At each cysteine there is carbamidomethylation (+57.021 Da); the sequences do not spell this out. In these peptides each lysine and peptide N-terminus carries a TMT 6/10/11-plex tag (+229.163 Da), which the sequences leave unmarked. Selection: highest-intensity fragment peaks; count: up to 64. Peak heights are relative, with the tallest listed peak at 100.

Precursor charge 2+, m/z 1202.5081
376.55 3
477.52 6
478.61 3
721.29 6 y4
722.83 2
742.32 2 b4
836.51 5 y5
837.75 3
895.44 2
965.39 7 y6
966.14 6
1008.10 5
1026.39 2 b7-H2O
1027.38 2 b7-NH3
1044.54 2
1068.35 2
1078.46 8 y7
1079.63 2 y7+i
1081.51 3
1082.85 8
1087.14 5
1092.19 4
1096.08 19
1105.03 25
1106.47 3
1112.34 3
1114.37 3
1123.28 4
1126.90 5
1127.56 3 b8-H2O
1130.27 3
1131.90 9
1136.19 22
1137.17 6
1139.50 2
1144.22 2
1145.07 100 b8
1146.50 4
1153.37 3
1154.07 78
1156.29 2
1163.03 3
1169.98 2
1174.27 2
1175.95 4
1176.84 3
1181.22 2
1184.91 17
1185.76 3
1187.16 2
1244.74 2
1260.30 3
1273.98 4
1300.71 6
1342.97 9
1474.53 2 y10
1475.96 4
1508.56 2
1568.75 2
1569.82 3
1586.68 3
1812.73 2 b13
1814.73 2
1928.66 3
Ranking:
#1 ES[+79.9663]SESTNTT[+79.9663]IEDEDTK | very low
#2 ESS[+79.9663]ESTNTT[+79.9663]IEDEDTK | very low
#3 ES[+79.9663]SESTNT[+79.9663]TIEDEDTK | very low
#4 ESS[+79.9663]ESTNT[+79.9663]TIEDEDTK | very low
The fragments leave the site open.
Precursor neutral mass: 2403.002 Da

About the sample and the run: Species: Mus musculus. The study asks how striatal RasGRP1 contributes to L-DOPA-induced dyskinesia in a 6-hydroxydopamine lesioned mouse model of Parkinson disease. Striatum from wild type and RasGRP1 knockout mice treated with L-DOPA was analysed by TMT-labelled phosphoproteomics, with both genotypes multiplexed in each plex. Sample conditions: material: striatum; treatment: L-DOPA; extract: phosphopeptide enrichment (Fe-NTA). The peptides come from proteins digested with trypsin. Spectra from Orbitrap Fusion, fragmentation method CID. The fragment scans are low resolution (about ±0.5 m/z).